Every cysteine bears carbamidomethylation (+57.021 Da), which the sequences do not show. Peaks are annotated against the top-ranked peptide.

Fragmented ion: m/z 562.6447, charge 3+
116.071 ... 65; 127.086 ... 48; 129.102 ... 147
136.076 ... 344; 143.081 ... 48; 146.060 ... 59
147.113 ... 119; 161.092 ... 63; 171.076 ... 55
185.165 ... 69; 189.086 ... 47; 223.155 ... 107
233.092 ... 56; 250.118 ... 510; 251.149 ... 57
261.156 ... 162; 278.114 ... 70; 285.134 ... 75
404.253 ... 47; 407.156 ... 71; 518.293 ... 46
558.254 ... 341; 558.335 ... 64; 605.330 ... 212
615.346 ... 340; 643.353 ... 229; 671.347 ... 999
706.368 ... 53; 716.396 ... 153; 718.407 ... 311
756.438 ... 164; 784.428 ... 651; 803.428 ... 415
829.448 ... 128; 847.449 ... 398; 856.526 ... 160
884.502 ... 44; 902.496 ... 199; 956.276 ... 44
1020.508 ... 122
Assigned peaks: 147.113 (y(1) +K), 261.156 (y(2) +N), 615.346 (y(6)), 716.396 (y(7) +T), 803.428 (y(8) +S), 902.496 (y(9) +V), 671.347 (b(6)), 784.428 (b(7) +I), 129.102 (y(1)-H2O), 643.353 (a(6)), 756.438 (a(7)), 161.092 (ST-CO internal), 171.076 (ST-H2O internal), 189.086 (ST internal)
Rank 1: NRDTAIIVSTGPSLNK [99%]
Molecular formula: C71H124N22O25
Precursor error: +0.9 ppm
Matched intensity: 51%
Order not fixed by the main ion series: N1-I6, G11-L14

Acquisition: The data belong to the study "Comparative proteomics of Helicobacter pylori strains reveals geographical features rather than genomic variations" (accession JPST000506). Proteins were subjected to digestion with trypsin.